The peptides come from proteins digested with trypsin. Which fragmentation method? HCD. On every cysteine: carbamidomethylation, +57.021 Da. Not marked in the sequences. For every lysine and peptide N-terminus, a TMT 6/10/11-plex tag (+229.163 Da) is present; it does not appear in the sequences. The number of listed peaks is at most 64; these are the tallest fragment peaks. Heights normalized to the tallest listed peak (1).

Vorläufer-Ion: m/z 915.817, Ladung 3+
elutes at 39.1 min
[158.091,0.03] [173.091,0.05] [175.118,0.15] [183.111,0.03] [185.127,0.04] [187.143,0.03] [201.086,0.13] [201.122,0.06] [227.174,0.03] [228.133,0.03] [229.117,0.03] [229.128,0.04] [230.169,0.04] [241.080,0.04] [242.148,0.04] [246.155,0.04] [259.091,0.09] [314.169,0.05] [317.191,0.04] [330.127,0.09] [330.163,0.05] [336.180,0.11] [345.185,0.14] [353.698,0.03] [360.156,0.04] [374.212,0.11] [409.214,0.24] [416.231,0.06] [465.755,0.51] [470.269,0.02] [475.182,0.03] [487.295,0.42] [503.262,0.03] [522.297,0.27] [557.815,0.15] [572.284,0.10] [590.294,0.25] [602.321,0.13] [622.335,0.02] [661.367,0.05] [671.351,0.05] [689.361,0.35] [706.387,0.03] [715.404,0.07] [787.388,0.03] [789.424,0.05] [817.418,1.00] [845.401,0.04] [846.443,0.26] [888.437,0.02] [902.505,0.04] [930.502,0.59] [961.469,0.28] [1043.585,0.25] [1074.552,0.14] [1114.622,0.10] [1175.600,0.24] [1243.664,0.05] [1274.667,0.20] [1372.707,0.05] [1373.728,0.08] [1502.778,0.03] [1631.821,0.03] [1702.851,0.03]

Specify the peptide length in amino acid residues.
Length: 24 residues.

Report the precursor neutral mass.
Evaluating 3 × (m/z − 1.00728) gives 2744.429 Da.

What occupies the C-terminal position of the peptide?
It is arginine (R).

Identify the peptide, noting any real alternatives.
ADSSVQLLAEEVVTLDMLDLGAAR, 0.99

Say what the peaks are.
y1-NH3 (158.091); internal AE-CO (173.091); y1 (175.118); internal VT-H2O (183.111); internal LA (185.127); internal AE (201.086); internal VT (201.122); internal LL (227.174); internal VQ (228.133); internal EV (229.117); y2-NH3 (229.128); cleaved tag (230.169); internal EE-H2O (241.080); internal QL (242.148); y2 (246.155); internal EE (259.091); internal LAE (314.169); y3 (317.191); internal AEE (330.127); internal TLD (330.163); internal LDM (360.156); y4 (374.212); b2 (416.231); y5-NH3 (470.269); internal DMLD (475.182); y5 (487.295); b3 (503.262); b4-H2O (572.284); b4 (590.294); y6 (602.321); a5 (661.367); b5-H2O (671.351); b5 (689.361); y7 (715.404); a6 (789.424); b6 (817.418); y8 (846.443); a7 (902.505); b7 (930.502); y9 (961.469); b8 (1043.585); y10 (1074.552); b9 (1114.622); y11 (1175.600); b10 (1243.664); y12 (1274.667); b11 (1372.707); y13 (1373.728); y14 (1502.778); y15 (1631.821); y16 (1702.851)

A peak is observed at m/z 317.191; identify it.
The peak at m/z 317.191 comes from y3, that is, the last 3 residues (AAR), charge 1+.

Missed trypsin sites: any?
It has none.

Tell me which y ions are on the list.
y1, y2, y3, y4, y5, y6, y7, y8, y9, y10, y11, y12, y13, y14, y15 and y16.

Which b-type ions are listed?
b2, b3, b4, b5, b6, b7, b8, b9, b10 and b11.